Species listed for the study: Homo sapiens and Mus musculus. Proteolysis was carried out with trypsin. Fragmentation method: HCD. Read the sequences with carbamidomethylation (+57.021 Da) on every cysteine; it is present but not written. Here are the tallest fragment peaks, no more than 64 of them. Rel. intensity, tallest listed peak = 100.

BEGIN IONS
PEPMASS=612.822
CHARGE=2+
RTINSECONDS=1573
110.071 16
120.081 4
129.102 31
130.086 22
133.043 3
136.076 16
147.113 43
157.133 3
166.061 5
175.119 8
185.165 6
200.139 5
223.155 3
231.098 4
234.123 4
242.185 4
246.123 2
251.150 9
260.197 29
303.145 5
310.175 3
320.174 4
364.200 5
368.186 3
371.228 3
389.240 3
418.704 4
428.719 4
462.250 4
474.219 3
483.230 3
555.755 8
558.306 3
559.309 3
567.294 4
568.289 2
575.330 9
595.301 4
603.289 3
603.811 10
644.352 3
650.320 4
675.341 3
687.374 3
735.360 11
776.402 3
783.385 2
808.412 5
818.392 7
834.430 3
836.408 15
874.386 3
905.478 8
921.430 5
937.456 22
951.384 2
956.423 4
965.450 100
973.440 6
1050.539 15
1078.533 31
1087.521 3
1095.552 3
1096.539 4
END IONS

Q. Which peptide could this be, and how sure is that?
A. YRAALCTELK
Reliability: 0.99

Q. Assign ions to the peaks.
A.
- y1-H2O, 129.102
- y1-NH3, 130.086
- C(cam) immonium, 133.043
- Y immonium, 136.076
- y1, 147.113
- int(TE), 231.098
- y2-H2O, 242.185
- y2, 260.197
- b2-NH3, 303.145
- b2, 320.174
- b6 2+, 368.186
- y3-H2O, 371.228
- y3, 389.240
- b7 2+, 418.704
- b4, 462.250
- b8-H2O 2+, 474.219
- b8 2+, 483.230
- b5-NH3, 558.306
- b5, 575.330
- prec-H2O 2+, 603.811
- y5, 650.320
- b6, 735.360
- a7, 808.412
- b7-H2O, 818.392
- y7, 834.430
- b7, 836.408
- y8, 905.478
- a8, 937.456
- b8, 965.450
- a9, 1050.539
- b9, 1078.533

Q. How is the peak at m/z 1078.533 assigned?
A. That peak, m/z 1078.533, is b9: the first 9 residues (YRAALCTEL), charge 1+.

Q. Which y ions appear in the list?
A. y1, y2, y3, y5, y7 and y8.

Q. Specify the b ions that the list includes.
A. b2, b4, b5, b6, b7, b8 and b9.